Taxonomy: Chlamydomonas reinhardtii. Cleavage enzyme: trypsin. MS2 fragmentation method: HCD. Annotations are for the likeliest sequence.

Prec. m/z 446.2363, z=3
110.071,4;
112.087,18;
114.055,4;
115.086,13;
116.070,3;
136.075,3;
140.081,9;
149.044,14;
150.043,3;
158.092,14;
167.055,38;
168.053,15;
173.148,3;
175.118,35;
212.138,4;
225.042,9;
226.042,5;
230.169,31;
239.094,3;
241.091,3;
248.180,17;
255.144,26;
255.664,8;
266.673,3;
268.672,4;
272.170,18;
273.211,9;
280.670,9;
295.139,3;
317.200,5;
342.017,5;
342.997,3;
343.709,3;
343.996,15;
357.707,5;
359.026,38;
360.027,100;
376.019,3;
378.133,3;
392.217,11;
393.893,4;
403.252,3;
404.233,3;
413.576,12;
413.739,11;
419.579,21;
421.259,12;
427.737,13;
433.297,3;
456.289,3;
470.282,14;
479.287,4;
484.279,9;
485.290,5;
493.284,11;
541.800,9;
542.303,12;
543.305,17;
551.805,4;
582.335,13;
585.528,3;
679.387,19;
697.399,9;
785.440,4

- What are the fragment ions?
  175.118  y1
272.170  y2
456.289  y4
317.200  b1
404.233  b2
280.670  b3^2
357.707  b5^2
158.092  y1-NH3
255.144  y2-NH3
582.335  y6-H3PO4
679.387  y7-H3PO4
543.305  b3-NH3
392.217  b6-H3PO4^2
427.737  b7-H3PO4^2
484.279  b8-H3PO4^2
413.576  parent-H3PO4^3
112.087  imm. R-NH3
230.169  whole tag

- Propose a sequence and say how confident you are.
  [+229.1629]-SSRPGS[+79.9663]ALPR
Reliability: almost certain, 99%

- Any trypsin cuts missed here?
  No site was missed.